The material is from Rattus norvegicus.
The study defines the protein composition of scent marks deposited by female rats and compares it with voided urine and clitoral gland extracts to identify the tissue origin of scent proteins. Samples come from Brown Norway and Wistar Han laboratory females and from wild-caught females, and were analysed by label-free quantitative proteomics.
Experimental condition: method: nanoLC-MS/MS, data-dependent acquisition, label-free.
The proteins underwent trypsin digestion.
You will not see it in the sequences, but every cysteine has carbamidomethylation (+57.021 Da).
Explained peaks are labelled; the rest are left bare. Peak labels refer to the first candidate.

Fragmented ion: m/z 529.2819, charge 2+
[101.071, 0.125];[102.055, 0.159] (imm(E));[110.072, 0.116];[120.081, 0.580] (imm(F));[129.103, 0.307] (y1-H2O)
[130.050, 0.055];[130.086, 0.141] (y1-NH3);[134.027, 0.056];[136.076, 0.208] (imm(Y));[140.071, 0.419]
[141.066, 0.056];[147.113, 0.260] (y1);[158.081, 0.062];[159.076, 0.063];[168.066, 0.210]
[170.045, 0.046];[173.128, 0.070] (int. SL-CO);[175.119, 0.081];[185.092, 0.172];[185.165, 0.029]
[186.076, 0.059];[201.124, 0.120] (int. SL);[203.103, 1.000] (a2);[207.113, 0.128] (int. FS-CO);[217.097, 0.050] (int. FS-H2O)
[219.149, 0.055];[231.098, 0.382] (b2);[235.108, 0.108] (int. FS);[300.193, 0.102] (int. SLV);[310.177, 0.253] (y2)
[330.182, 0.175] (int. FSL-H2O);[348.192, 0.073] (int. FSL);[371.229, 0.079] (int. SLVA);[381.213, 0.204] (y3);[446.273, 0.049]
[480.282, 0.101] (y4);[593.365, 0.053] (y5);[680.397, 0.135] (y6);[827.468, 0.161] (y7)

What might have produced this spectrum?
TEFSLVAYK [0.99]

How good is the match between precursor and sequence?
Calculated m/z 529.2819 implies an error of +0.1 ppm.